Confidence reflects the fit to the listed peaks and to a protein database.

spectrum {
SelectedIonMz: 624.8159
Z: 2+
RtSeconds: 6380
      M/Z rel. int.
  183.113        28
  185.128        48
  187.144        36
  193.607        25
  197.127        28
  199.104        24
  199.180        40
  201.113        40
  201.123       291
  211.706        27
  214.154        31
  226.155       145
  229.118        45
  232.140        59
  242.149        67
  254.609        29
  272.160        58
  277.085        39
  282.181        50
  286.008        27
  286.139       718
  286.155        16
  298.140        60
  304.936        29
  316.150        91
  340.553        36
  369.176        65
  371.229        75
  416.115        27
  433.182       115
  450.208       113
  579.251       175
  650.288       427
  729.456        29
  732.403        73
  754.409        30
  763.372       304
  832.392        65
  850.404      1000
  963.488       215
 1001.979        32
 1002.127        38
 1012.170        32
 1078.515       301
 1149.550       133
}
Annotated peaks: 232.140: y2 +GR | 450.208: y3 +W(diox) | 579.251: y4 +E | 650.288: y5 +A | 763.372: y6 +L | 850.404: y7 +S | 963.488: y8 +I | 1078.515: y9 +D | 1149.550: y10 +A | 286.139: b3 +VAD | 433.182: y3-NH3 | 832.392: y7-H2O | 183.113: int IS-H2O | 185.128: int LA | 201.123: int IS | 229.118: int DI | 272.160: int SLA | 298.140: int DIS-H2O | 316.150: int DIS
Call: VADISLAEW(diox)GR [90%]
PTMs: dioxidation on W9
Elemental formula: C54H85N15O19
Calculated monoisotopic mass: 1247.6146 Da
Precursor mass error: +2.1 ppm
Bond coverage: 9 of 10
Residues the ladder does not order: G10-R11

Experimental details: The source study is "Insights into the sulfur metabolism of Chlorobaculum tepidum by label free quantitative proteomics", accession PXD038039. Sample species: Chlorobaculum tepidum TLS. Experimental condition: material: whole cell lysate; time: 20 hours post incubation. For digestion, trypsin was used. Fragmentation was carried out by HCD.